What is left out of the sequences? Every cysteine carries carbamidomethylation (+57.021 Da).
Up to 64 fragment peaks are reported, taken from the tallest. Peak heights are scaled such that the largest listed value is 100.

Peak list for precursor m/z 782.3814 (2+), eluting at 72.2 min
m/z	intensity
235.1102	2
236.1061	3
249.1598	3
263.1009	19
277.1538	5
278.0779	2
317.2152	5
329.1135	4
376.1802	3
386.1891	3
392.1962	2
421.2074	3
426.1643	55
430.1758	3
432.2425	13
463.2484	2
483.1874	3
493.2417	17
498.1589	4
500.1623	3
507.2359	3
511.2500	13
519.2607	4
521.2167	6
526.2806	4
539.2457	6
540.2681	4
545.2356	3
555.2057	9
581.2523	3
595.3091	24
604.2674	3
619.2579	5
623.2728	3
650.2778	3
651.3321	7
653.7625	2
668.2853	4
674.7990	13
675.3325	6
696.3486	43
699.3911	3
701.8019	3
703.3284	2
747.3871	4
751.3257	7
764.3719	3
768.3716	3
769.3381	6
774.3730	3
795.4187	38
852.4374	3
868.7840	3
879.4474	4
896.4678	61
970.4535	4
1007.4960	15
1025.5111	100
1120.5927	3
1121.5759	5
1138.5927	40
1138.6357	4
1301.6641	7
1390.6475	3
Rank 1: FDYIETVTYDGLK [firm, 99%]
Formula: C73H106N14O24
Precursor error: -1.4 ppm
Matched intensity: 76%
Species: Bos taurus
Order taken from the database: F1-D2, G11-K13
Ion assignments: y9 (1025.5111), y8 (896.4678), b3 (426.1643), y6 (696.3486), y10 (1138.5927), y7 (795.4187), y5 (595.3091), b2 (263.1009), y9-H2O (1007.4960), a4 (511.2500), y4 (432.2425), y11^2+ (651.3321), b6-H2O (751.3257), y11 (1301.6641), b4 (539.2457), b6 (769.3381), YI internal (277.1538), y3 (317.2152), y10-NH3 (1121.5759), b5 (668.2853), y8-NH3 (879.4474), YI-CO internal (249.1598), b5-H2O (650.2778), y10-H2O (1120.5927), a2 (235.1102)

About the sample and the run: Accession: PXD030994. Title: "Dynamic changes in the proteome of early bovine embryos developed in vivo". Sample from Bos taurus. Proteins were digested with trypsin. Measured on timsTOF Pro.